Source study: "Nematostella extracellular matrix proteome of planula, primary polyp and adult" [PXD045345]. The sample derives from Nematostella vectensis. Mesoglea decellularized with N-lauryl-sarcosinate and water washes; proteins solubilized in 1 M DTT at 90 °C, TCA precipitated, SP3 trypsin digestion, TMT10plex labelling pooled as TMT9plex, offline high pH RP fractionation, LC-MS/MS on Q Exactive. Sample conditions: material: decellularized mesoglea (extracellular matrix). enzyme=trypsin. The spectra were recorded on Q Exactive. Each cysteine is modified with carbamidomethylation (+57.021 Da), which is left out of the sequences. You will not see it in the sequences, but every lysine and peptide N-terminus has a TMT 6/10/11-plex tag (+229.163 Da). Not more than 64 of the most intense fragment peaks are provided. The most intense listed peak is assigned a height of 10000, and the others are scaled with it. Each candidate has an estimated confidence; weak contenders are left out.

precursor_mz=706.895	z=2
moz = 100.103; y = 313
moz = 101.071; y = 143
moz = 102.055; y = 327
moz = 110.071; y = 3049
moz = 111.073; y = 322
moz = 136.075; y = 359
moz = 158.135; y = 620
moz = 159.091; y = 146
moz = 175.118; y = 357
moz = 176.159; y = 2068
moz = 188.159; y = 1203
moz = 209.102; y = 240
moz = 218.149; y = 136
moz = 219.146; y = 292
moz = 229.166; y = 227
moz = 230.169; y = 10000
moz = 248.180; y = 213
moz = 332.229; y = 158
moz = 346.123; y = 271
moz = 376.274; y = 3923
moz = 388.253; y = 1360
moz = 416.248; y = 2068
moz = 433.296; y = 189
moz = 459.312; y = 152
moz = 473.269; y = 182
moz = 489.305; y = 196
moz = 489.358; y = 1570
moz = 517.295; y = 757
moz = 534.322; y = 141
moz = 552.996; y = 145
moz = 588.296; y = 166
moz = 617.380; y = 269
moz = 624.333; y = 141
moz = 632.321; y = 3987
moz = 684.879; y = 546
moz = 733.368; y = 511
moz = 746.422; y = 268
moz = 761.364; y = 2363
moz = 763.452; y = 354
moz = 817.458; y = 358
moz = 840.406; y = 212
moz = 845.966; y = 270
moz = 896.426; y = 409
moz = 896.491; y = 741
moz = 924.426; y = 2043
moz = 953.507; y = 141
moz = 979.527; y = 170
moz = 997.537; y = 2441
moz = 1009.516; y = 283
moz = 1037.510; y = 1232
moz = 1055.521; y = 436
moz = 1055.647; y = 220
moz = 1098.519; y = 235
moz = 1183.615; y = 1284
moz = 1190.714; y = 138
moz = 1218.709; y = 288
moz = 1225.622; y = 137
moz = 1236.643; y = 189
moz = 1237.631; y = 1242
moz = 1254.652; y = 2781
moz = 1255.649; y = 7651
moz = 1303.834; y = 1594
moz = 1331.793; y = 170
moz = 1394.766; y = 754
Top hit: WTDEYLK
Est. probability: 0.99
Formula: C61[13C]8H103N11[15N]2O18; Calculated mass: 1411.7753 Da; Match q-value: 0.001; Source protein: JmjC domain-containing protein (NEMVEDRAFT_v1g172835, A7SPF6); Residues: 80-86; Protein's organism: Nematostella vectensis; Stretches of unproven order: none
Fragment annotation:
m/z 376.274: y1+
m/z 489.358: y2+
m/z 896.491: y5+
m/z 997.537: y6+
m/z 416.248: b1+
m/z 517.295: b2+
m/z 632.321: b3+
m/z 761.364: b4+
m/z 924.426: b5+
m/z 1037.510: b6+
m/z 763.452: y4-H2O+
m/z 979.527: y6-H2O+
m/z 388.253: a1+
m/z 489.305: a2+
m/z 733.368: a4+
m/z 896.426: a5+
m/z 1009.516: a6+
m/z 346.123: TDE internal
m/z 102.055: immonium E
m/z 136.075: immonium Y
m/z 159.091: immonium W
m/z 230.169: tag ion